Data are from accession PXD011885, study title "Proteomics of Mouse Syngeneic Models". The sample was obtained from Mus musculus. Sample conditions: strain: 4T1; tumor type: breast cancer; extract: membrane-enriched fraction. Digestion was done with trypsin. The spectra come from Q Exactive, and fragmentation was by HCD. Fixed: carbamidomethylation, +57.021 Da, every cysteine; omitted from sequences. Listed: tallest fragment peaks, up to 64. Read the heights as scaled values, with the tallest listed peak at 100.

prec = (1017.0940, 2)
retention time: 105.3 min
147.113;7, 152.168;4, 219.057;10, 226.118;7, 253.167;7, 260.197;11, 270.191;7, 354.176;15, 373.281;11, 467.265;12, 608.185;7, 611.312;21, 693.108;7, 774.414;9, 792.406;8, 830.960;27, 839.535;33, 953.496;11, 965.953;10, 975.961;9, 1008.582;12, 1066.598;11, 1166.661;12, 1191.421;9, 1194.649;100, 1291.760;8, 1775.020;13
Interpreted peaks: {"147.113": "y1 +K", "260.197": "y2 +L", "373.281": "y3 +L", "839.535": "y7", "270.191": "b2 +LR", "611.312": "b5 +PED", "953.496": "b8 +ITQ", "1066.598": "b9 +I", "1194.649": "b10 +Q", "774.414": "b13^2+ +PQQ", "830.960": "b14^2+ +L", "1291.760": "y11-H2O", "253.167": "b2-NH3", "1008.582": "prec-NH3^2+", "226.118": "int. QP", "354.176": "int. QPQ", "467.265": "int. QIQP"}
Peptide call: LRPEDITQIQPQQLLLK
Confidence: secure, 99%
Formula: C91H157N25O27
Precursor mass error: +2.6 ppm
Measured neutral mass: 2032.173 Da